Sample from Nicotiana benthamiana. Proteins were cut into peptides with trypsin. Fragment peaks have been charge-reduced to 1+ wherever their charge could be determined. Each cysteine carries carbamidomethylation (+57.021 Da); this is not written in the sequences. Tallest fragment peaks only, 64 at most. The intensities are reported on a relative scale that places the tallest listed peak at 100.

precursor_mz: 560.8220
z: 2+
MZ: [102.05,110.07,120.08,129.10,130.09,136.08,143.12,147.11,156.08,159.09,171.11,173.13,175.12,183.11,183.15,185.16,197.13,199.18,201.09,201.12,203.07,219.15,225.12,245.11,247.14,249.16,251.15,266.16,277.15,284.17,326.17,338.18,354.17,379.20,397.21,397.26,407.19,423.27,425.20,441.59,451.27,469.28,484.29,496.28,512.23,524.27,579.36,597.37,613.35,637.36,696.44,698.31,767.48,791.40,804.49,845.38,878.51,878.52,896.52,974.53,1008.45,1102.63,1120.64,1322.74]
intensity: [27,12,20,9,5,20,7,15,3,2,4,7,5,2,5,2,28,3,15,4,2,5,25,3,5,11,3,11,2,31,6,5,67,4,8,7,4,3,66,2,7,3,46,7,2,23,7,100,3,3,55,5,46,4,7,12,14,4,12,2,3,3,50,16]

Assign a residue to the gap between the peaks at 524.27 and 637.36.
The gap comes to 113.09. The residue that fits is leucine or isoleucine (L/I), residue mass 113.08.

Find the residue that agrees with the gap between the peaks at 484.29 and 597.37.
With a residue mass of 113.08, leucine or isoleucine (L/I) matches the gap of 113.08.

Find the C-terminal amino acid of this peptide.
Lysine (K).

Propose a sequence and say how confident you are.
#1 (pyro)-QLEAVLSIHK	99%

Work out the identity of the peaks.
102.05 is E immonium, 110.07 is H immonium, 129.10 is y1-H2O, 130.09 is y1-NH3, 143.12 is int AV-CO, 147.11 is y1, 171.11 is int AV, 173.13 is int LS-CO, 183.11 is int LS-H2O, 197.13 is a2, 201.09 is int EA, 201.12 is int LS, 225.12 is b2, 251.15 is int IH, 266.16 is y2-H2O, 284.17 is y2, 326.17 is a3, 338.18 is int SIH, 354.17 is b3, 397.21 is a4, 397.26 is y3, 407.19 is b4-H2O, 425.20 is b4, 451.27 is int LSIH, 484.29 is y4, 496.28 is a5, 524.27 is b5, 579.36 is y5-H2O, 597.37 is y5, 637.36 is b6, 696.44 is y6, 767.48 is y7, 878.51 is y8-H2O, 896.52 is y8, 974.53 is b9, 1120.64 is p

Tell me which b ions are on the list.
b2, b3, b4, b5, b6 and b9.